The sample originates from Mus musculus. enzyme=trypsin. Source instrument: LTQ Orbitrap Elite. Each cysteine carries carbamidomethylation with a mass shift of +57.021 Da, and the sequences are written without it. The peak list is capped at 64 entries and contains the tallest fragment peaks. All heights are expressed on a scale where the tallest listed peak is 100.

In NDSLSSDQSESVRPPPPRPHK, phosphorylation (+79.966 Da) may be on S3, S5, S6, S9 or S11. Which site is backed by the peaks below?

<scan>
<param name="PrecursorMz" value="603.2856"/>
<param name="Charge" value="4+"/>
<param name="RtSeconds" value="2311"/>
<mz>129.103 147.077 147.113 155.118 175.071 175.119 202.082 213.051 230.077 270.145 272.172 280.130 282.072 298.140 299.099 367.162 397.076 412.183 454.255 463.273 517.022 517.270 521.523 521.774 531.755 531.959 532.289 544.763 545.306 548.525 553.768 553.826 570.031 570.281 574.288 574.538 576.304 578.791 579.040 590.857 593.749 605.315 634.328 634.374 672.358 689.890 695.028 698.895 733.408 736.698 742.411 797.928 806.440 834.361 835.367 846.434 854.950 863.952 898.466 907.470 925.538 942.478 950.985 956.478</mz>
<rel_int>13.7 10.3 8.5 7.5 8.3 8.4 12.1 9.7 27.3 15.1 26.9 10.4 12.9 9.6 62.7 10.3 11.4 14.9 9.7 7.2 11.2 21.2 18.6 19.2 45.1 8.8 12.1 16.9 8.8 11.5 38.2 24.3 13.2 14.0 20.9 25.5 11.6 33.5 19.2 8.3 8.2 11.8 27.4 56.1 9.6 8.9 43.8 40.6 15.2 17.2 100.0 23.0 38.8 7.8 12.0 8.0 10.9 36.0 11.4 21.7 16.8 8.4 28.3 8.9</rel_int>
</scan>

With the modification on S3 there is a fit to b3 at 397.076, y17 3+ at 634.328 and y17 2+ at 950.985; with it on S5 there is not. A fit to y17 3+ at 634.328, y16 2+ at 907.470 and y17 2+ at 950.985 is obtained with S3 and not with S6. When tested against y13 2+ at 742.411, y14 2+ at 806.440 and y15 2+ at 863.952, the placement at S3 holds and the placement at S9 does not. Position of the modification: S3. Written out: NDS(ph)LSSDQSESVRPPPPRPHK.

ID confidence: 0.98
Peaks accounted for:
* 742.41 = y13 2+
* 299.10 = b3-H3PO4
* 634.37 = y5
* 698.90 = y12 2+
* 806.44 = y14 2+
* 863.95 = y15 2+
* 578.79 = prec-H3PO4 4+
* 950.99 = y17 2+
* 634.33 = y17 3+
* 230.08 = b2
* 797.93 = y14-NH3 2+
* 907.47 = y16 2+
* 579.04 = prec-H3PO4 4+ iso1
* 925.54 = y8
* 733.41 = y13-H2O 2+
* 412.18 = b4-H3PO4
* 129.10 = y1-H2O
* 202.08 = a2
* 605.32 = y16 3+
* 576.30 = y15 3+
* 397.08 = b3
* 898.47 = y16-H2O 2+
* 854.95 = y15-H2O 2+
* 147.08 = internal-SS-CO
* 213.05 = b2-NH3
* 689.89 = y12-H2O 2+
* 147.11 = y1
* 942.48 = y17-NH3 2+
* 175.07 = internal-SS
* 590.86 = y10 2+
* 463.27 = y8 2+